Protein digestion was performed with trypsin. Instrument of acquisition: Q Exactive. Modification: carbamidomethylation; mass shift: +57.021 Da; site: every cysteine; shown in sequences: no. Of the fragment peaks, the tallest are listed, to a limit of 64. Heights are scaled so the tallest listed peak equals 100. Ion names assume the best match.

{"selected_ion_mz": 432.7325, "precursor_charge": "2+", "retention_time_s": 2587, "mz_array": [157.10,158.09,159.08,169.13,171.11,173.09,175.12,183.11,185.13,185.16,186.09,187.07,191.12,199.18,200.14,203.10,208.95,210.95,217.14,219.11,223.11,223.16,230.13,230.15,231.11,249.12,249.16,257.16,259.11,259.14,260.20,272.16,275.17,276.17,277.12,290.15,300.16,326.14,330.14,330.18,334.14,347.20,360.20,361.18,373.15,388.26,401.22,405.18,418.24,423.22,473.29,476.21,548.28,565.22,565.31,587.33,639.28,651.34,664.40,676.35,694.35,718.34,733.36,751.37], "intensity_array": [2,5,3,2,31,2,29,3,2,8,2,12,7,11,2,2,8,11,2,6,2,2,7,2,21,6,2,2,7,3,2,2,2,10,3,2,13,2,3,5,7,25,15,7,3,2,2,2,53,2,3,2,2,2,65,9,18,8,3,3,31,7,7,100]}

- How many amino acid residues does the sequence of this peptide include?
  Residues: 8.

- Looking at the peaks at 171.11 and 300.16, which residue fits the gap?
  The two peaks differ by 129.05; this matches glutamate (E), residue mass 129.04.

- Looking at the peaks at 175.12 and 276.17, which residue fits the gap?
  The match is threonine (T): gap 101.05, residue mass 101.05.

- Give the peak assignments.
  175.12 is y1 +R | 276.17 is y2 +T | 347.20 is y3 +A | 418.24 is y4 +A | 565.31 is y5 +F | 694.35 is y6 +E | 751.37 is y7 +G | 171.11 is b2 +LG | 300.16 is b3 +E | 158.09 is y1-NH3 | 259.14 is y2-NH3 | 330.18 is y3-NH3 | 401.22 is y4-NH3 | 548.28 is y5-NH3 | 676.35 is y6-H2O | 733.36 is y7-H2O | 272.16 is a3 | 159.08 is int(GE-CO) | 173.09 is int(AT) | 187.07 is int(GE) | 191.12 is int(FA-CO) | 219.11 is int(FA) | 249.12 is int(EF-CO) | 259.11 is int(EF-H2O) | 277.12 is int(EF) | 290.15 is int(FAA) | 334.14 is int(GEF) | 405.18 is int(GEFA)

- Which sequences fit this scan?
  * LGEFAATR	confident

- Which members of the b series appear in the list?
  b2 and b3.

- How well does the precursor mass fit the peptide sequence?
  Theoretical m/z 432.7323; mass error +0.4 ppm.

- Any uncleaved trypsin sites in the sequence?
  None were missed.